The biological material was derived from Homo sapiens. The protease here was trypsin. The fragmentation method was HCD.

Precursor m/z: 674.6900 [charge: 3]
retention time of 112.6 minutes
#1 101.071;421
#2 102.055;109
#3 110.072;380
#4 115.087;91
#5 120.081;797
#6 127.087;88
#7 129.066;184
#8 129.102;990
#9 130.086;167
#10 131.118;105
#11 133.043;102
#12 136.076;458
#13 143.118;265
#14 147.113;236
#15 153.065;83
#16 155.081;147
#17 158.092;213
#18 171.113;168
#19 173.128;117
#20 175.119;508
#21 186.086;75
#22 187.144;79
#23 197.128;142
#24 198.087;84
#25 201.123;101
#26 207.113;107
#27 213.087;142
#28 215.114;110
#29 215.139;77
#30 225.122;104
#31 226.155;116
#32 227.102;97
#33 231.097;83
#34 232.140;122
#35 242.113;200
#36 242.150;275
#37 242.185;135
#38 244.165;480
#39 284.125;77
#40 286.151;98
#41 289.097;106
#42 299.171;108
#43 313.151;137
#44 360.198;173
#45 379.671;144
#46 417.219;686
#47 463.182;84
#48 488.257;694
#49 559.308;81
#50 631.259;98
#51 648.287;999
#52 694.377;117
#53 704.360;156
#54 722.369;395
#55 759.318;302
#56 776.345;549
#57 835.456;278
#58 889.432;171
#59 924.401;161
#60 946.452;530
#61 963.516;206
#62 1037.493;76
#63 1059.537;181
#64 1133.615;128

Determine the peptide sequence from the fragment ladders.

The neutral mass is 2021.048 Da for the 3+ precursor at m/z 674.6900.

In the y series, reading runs from the C-terminus and begins at water plus a proton (19.018):
y1 175.119: +156.101 = R
y2 232.140: +57.021 = G
y 360.198: +128.058 = possibly Q, or A + G (order not shown)
y 417.219: +57.021 = G
y 488.257: +71.038 = A
y 648.287: +160.030 = C(+57.02)
y 776.345: +128.058 = Q
y 889.432: +113.087 = L/I
y 946.452: +57.020 = G
y 1059.537: +113.085 = L/I
MH+ exceeds the last y ion by 962.52, corresponding to a gap (residues unknown)

Here is the b series, read from the N-terminus and starting from a proton (1.007):
b2 242.185: +241.178 = possibly K + L/I (order not shown)
b 559.308: +317.123 = possibly M + W (order not shown)
b 722.369: +163.061 = Y
b 835.456: +113.087 = L/I
b 963.516: +128.060 = Q
b 1133.615: +170.099 = possibly A + V, or G + L/I (order not shown)

The steps fix {241.178}{317.123}YLQLGLQC(cam)AG{128.058}GR, where a mass stands for residues that they leave open. I and L are not distinguished.

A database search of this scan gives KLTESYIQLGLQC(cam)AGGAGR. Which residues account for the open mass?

241.178: KL, 241.179 by calculation
317.123: TES, 317.122 by calculation
128.058: GA, 128.059 by calculation
Total: 2021.036 Da calculated, 2021.048 Da from the precursor.

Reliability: 90%
Peak assignments: 648.29 y7; 488.26 y6; 417.22 y5; 776.35 y8; 946.45 y10; 175.12 y1; 136.08 immonium Y; 101.07 immonium Q; 722.37 b6; 759.32 y8-NH3; 835.46 b7; 242.15 IQ internal; 143.12 LG-CO internal; 158.09 y1-NH3; 963.52 b8; 129.07 AG internal; 1059.54 y11; 360.20 y4; 889.43 y9; 171.11 LG internal; 704.36 b6-H2O; 197.13 LT-H2O internal; 213.09 TE-H2O internal; 242.19 b2; 1133.62 b10; 232.14 y2; 694.38 a6; 215.11 y2-NH3; 102.06 immonium E; 299.17 QLG internal; 289.10 QC(cam) internal; 133.04 immonium C(cam); 286.15 y3-NH3; 631.26 y7-NH3; 231.10 TE internal; 559.31 b5; 187.14 LT-CO internal; 215.14 LT internal; 186.09 AGG internal